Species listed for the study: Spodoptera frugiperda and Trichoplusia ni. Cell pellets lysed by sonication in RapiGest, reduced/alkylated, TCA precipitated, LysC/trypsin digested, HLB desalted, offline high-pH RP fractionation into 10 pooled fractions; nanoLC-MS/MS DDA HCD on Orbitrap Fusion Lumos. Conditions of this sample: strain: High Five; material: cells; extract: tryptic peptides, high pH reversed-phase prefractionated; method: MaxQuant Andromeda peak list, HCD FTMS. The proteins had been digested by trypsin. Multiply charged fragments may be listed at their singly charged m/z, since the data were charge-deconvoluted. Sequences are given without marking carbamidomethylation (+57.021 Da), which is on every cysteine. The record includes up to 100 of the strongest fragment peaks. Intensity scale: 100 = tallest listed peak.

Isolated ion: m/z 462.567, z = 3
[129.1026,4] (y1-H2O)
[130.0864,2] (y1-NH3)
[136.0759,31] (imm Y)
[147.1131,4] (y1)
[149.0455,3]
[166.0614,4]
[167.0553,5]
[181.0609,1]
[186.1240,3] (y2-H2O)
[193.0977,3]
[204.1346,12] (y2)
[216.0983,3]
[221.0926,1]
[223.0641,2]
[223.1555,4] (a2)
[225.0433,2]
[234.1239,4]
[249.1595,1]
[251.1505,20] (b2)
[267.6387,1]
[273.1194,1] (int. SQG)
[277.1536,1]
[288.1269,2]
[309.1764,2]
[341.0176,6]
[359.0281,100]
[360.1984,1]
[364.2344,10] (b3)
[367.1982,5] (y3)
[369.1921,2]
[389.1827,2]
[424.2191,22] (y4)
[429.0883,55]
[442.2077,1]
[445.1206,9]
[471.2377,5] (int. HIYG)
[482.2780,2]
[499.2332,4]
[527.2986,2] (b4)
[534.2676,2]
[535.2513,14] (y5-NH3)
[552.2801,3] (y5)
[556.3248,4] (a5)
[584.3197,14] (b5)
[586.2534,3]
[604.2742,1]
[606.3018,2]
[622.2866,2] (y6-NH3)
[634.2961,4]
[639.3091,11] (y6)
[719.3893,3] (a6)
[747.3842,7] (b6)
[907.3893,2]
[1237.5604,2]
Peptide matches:
1) IHIYGYSQGYGK (firm)
Elemental formula: C65H92N16O18
Explained intensity: 44%
Backbone bonds with an ion: 10 of 11
Neutral mass: 1384.679 Da
Residues the ladder does not order: I1-H2